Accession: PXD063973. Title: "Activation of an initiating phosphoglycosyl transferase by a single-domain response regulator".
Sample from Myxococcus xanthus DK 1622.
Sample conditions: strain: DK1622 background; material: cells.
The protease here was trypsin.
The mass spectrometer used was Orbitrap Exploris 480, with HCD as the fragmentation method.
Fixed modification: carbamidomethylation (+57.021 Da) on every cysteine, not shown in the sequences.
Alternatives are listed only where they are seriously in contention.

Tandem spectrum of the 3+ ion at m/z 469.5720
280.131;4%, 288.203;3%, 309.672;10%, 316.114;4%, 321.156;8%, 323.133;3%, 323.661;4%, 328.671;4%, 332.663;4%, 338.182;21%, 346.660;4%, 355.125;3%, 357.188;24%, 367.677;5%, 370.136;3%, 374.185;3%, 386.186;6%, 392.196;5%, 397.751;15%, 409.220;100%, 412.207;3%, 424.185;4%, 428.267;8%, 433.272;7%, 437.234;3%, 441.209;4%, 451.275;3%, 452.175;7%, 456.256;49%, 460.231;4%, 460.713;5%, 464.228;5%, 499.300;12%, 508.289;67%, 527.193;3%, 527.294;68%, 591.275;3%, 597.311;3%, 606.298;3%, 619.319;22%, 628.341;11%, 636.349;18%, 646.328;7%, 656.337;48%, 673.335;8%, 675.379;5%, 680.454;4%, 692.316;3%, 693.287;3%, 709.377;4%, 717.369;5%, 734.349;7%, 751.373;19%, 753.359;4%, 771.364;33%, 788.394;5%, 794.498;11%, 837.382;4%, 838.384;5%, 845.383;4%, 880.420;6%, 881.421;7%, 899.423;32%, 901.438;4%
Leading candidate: RAEVAEDQVAYR
Conf.: 99%
Modifications: none
Monoisotopic mass: 1405.6950 Da
Intensity explained: 75%
Source protein: Non-ribosomal peptide synthase/polyketide synthase (MXAN_4299, Q1D4E9)
Protein positions: 2544-2555
Stretches of unproven order: R1-E3, Y11-R12
Fragment ions: [(316.114, "internal-AED"), (321.156, "y2-17"), (328.671, "b6^2"), (338.182, "y2"), (357.188, "b3"), (367.677, "y6-17^2"), (386.186, "b7^2"), (392.196, "y3-17"), (409.220, "y3"), (441.209, "b8-18^2"), (456.256, "b4"), (499.300, "a5"), (508.289, "y4"), (527.294, "b5"), (619.319, "y5-17"), (628.341, "a6"), (636.349, "y5"), (656.337, "b6"), (734.349, "y6-17"), (751.373, "y6"), (753.359, "b7-18"), (771.364, "b7"), (880.420, "y7"), (881.421, "y7 iso1"), (899.423, "b8")]